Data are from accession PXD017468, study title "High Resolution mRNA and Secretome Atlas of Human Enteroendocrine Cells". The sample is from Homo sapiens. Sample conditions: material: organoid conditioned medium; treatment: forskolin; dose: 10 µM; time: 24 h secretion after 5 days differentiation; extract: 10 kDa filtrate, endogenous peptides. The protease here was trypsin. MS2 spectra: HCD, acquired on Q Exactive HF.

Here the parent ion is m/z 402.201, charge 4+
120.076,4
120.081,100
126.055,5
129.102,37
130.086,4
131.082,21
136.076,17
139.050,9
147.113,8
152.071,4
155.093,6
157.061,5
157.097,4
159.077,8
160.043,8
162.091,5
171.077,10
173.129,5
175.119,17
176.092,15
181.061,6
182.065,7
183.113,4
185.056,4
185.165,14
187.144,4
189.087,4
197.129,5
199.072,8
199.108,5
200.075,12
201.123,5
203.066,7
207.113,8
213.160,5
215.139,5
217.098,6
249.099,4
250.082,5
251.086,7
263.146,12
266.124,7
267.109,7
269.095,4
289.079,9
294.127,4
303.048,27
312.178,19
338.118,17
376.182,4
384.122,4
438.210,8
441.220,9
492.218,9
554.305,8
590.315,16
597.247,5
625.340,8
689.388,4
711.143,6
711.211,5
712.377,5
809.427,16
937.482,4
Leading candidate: FSAPEHQPSALEHR, probability 99%
Chemical formula: C70H104N22O22 | Calculated mass: 1604.7696 Da | Explained intensity: 33% | Bond coverage: 8 of 13 | Protein match: Catalase (CAT, P00432) | Observed mass: 1604.775 Da | Peptide ends: one end was not made by the enzyme
Fragment assignments:
120.076,4 unknown
120.081,100 imm(F)
126.055,5 unknown
129.102,37 unknown
130.086,4 unknown
131.082,21 unknown
136.076,17 unknown
139.050,9 unknown
147.113,8 unknown
152.071,4 unknown
155.093,6 unknown
157.061,5 unknown
157.097,4 unknown
159.077,8 unknown
160.043,8 unknown
162.091,5 unknown
171.077,10 unknown
173.129,5 unknown
175.119,17 y_1
176.092,15 unknown
181.061,6 unknown
182.065,7 unknown
183.113,4 unknown
185.056,4 unknown
185.165,14 unknown
187.144,4 unknown
189.087,4 unknown
197.129,5 unknown
199.072,8 unknown
199.108,5 unknown
200.075,12 unknown
201.123,5 unknown
203.066,7 unknown
207.113,8 a_2
213.160,5 unknown
215.139,5 unknown
217.098,6 b_2-H2O
249.099,4 unknown
250.082,5 unknown
251.086,7 unknown
263.146,12 unknown
266.124,7 unknown
267.109,7 unknown
269.095,4 unknown
289.079,9 unknown
294.127,4 unknown
303.048,27 unknown
312.178,19 y_2
338.118,17 unknown
376.182,4 unknown
384.122,4 unknown
438.210,8 unknown
441.220,9 y_3
492.218,9 int. PEHQ
554.305,8 y_4
590.315,16 unknown
597.247,5 unknown
625.340,8 y_5
689.388,4 unknown
711.143,6 unknown
711.211,5 unknown
712.377,5 y_6
809.427,16 y_7
937.482,4 y_8